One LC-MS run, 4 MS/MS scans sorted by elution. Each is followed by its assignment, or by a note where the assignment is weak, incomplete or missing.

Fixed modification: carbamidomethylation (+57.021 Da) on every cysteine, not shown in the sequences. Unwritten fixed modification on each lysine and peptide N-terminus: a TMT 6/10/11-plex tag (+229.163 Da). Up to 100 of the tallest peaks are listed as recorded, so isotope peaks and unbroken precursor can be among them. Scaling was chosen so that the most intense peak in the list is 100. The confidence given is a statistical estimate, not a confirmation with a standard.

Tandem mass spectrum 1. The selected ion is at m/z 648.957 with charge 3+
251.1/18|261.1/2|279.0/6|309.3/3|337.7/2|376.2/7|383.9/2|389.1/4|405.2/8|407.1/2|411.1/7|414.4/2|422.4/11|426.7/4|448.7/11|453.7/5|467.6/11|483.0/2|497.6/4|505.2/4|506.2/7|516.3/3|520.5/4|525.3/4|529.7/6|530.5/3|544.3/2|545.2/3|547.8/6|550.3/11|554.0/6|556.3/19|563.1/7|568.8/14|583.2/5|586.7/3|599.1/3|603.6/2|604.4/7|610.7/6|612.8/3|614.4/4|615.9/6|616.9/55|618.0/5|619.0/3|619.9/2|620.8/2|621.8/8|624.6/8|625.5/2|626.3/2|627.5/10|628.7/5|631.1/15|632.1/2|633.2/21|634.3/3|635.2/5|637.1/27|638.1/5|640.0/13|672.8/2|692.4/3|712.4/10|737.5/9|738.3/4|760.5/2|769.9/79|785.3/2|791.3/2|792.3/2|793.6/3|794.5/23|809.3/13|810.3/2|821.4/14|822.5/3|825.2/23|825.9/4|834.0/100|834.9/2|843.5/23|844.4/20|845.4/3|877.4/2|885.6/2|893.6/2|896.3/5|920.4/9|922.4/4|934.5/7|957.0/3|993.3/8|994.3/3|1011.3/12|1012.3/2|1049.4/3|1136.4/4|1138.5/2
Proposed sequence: DISM[Oxidation]EIDSPENMM[Dioxidation]R [long shot] or DISM[Oxidation]EIDSPENM[Dioxidation]MR [long shot]
Same sequence; the site is what is uncertain.
Ions assigned (first sequence):
616.9  b9 2+
821.4  b5
568.8  b8 2+
809.3  y6
1011.3  y8
448.7  y7 2+
712.4  y5
627.5  y10 2+
405.2  y6 2+
506.2  y8 2+
934.5  b6
896.3  y7
583.2  y4
545.2  b3
692.4  b4
1049.4  b7
822.5  b5 isotope
1012.3  y8 isotope
810.3  y6 isotope

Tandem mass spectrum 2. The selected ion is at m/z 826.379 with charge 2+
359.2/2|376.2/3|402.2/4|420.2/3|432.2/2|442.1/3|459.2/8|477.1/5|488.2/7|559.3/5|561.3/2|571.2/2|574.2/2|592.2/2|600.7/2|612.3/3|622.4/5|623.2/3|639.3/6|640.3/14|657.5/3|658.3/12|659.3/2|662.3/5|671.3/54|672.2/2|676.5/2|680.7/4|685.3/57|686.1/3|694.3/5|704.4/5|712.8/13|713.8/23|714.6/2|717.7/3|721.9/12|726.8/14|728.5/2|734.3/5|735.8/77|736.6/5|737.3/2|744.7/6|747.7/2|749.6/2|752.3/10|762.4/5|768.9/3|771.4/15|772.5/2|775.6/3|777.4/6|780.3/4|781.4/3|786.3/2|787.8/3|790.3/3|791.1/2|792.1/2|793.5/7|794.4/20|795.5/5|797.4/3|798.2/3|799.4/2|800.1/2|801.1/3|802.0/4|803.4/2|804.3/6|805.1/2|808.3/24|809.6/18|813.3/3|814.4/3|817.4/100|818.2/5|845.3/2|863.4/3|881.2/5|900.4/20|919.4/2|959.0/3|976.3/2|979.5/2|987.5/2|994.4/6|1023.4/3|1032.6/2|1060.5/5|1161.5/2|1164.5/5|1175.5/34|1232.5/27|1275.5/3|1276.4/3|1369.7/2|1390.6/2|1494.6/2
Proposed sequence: EEAVLECDGHTY [near certain]
Elemental formula: C67[13C]4H107N16[15N]O26S | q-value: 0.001 | Protein match: Paladin (PALD1, Q9ULE6) | Organism: Homo sapiens | Termini: one end was not made by the enzyme | Stretches of unproven order: none
Ions assigned:
817.4  p-H2O 2+
735.8  b11 2+
685.3  b10 2+
1175.5  b8
1232.5  b9
900.4  b6
771.4  b5
640.3  b4-H2O
726.8  b11-H2O 2+
658.3  b4
752.3  y6
459.2  y4-H2O
488.2  b2
994.4  y8
734.3  y6-H2O
1060.5  b7
881.2  y7
559.3  b3
477.1  y4
1164.5  y10
402.2  y3-H2O
1275.5  y11-H2O
1276.4  y11-H2O isotope
420.2  y3
976.3  y8-H2O
574.2  y5-H2O
772.5  b5 isotope
592.2  y5
1369.7  b10
659.3  b4 isotope
359.2  b1

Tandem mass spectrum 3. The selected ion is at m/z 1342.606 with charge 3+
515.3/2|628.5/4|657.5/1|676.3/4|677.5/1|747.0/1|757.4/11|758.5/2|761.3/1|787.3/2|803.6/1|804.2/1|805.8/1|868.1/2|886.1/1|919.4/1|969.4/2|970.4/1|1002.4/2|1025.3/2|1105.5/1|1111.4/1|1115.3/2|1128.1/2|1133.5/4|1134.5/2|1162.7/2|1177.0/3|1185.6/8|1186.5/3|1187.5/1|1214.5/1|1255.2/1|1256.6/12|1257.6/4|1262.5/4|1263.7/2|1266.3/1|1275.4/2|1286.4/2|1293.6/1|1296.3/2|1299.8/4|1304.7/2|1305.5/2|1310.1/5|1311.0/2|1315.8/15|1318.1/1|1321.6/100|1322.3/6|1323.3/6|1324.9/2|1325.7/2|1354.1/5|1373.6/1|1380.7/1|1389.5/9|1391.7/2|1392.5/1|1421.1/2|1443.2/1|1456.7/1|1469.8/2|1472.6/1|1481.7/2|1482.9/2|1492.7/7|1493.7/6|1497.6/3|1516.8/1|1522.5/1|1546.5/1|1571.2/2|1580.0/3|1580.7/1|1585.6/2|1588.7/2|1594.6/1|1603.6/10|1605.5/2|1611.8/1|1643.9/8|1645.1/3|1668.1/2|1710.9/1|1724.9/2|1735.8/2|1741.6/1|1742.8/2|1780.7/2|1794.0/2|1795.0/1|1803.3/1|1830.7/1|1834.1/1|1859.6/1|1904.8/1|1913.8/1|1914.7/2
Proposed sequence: EGVIEPDTDAPQEM[Oxidation]GDENAEITEEVM[Dioxidation]DQANDK [long shot] or EGVIEPDTDAPQEM[Oxidation]GDENAEITEEMMDQANDK [long shot]
More than one sequence is compatible with the scan.
Ions assigned (first sequence):
1256.6  b10
757.4  b5
1185.6  b9
676.3  y4
628.5  b4
1257.6  b10 isotope
1186.5  b9 isotope
1325.7  a11
969.4  b7
1421.1  y23 2+
1481.7  b12
758.5  b5 isotope
970.4  b7 isotope
677.5  y4 isotope

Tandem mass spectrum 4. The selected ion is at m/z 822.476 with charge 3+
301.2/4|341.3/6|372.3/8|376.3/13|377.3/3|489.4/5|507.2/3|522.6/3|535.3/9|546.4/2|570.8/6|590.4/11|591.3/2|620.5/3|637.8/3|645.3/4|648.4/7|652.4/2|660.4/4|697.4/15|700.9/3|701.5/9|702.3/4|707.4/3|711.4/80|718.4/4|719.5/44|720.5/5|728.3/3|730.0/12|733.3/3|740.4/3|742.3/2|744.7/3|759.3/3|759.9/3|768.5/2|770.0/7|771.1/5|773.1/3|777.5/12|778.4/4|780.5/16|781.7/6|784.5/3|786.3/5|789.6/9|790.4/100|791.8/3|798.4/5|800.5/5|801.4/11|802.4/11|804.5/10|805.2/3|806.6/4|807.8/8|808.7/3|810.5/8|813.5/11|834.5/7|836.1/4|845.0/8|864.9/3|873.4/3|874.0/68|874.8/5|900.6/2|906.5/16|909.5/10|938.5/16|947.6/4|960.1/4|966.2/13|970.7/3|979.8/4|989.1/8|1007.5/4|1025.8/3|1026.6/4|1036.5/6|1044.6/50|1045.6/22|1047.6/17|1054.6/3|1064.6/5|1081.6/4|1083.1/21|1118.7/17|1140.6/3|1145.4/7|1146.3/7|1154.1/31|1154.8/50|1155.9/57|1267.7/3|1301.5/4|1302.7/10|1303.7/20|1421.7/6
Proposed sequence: AAYLQ[Deamidated]ETGKPLDETLK [near certain]
Elemental formula: C103[13C]12H188N21[15N]3O34 | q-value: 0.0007 | Protein match: Annexin A1 (ANXA1, P04083) | Organism: Homo sapiens | Stretches of unproven order: none
Ions assigned:
711.4  b9 2+
874.0  b12 2+
1044.6  y7
719.5  y4
1083.1  y15 2+
1047.6  y14 2+
780.5  y10 2+
938.5  b13 2+
906.5  b6
966.2  y13 2+
376.3  y1
777.5  b5
730.0  y9 2+
590.4  y3
909.5  y12 2+
535.3  b3
701.5  y8 2+ or y4-H2O
989.1  b14 2+
845.0  y11 2+
372.3  b2
648.4  b4
834.5  y5
1421.7  b9
1064.6  b8
489.4  y2
720.5  y4 isotope
1007.5  b7
301.2  b1
1026.6  y7-H2O
778.4  b5 isotope
947.6  y6
759.9  b10 2+
377.3  y1 isotope
591.3  y3 isotope

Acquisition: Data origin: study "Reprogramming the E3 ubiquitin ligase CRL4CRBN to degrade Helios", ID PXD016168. The sample was sourced from Homo sapiens. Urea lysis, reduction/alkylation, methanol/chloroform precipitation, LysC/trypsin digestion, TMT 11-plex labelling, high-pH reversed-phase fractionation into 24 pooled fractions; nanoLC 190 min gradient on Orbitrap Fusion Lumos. Conditions of this sample: run type: fraction series; strain: Jurkat; material: cells; health: T-cell acute lymphoblastic leukemia cell line; time: 4 hours; tmt channels: vehicle (DMSO) x3, ALV1 1 µM, ALV2 1 µM; fraction: 1. Proteins were cut into peptides with trypsin. Data were collected with CID fragmentation on Orbitrap Fusion Lumos. Low-resolution MS/MS; allow 0.5 m/z on fragment masses.